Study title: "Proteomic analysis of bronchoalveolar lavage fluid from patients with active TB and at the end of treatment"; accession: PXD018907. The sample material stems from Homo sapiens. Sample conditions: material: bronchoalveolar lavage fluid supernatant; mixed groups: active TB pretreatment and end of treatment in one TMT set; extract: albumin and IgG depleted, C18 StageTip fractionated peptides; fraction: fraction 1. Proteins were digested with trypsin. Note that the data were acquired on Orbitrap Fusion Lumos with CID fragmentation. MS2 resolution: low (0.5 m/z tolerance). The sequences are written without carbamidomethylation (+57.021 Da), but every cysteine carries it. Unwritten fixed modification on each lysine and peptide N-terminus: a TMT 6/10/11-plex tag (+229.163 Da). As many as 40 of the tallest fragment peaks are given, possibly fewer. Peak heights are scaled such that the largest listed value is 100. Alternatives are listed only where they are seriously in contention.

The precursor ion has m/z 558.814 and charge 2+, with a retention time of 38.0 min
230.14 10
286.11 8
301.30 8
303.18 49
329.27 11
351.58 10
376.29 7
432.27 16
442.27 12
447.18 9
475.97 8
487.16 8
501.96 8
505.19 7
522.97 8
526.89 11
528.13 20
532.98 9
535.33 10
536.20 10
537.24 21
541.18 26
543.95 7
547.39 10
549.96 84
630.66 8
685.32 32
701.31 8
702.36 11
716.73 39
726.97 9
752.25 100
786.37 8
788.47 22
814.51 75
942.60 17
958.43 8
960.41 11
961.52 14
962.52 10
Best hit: VLNEEQR
Probability: 0.95
Modified residues: only the fixed ones
Molecular formula: C44[13C]4H82N13[15N]O16
Matched intensity: 44%
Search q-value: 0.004
Residues the ladder does not order: N3-E4
Marked peaks: 303.18 -> y2; 432.27 -> y3; 788.47 -> y6; 329.27 -> b1; 442.27 -> b2; 685.32 -> b4; 814.51 -> b5; 942.60 -> b6; 286.11 -> y2-17; 301.30 -> a1; 549.96 -> p-18^2